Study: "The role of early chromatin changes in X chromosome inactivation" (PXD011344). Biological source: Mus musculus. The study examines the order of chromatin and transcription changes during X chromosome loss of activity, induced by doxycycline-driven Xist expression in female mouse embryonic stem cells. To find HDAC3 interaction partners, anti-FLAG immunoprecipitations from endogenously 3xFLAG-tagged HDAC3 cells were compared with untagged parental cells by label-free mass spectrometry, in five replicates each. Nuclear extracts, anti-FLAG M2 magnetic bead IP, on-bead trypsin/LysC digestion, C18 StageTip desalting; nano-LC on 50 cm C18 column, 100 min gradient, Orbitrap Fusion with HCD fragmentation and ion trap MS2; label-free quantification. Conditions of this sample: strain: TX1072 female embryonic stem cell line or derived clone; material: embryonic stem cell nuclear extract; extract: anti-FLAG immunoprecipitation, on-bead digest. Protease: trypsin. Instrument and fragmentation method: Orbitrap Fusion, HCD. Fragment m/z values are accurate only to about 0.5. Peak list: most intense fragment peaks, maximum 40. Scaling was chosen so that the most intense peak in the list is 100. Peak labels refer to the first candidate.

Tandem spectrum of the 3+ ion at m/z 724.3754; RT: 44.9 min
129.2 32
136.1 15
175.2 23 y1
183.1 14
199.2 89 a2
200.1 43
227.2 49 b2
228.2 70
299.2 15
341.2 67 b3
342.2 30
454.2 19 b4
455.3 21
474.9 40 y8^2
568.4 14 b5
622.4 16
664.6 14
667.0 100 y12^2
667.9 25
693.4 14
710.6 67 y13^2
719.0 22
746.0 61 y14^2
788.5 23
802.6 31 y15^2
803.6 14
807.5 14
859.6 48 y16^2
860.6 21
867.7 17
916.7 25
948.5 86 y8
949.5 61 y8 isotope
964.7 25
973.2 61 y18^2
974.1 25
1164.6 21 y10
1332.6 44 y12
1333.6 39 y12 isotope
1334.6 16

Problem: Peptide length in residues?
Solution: Its length is 20 residues.

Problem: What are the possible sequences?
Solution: IINLNLASPASEPENSSMKR
Match confidence: very high
Next best: none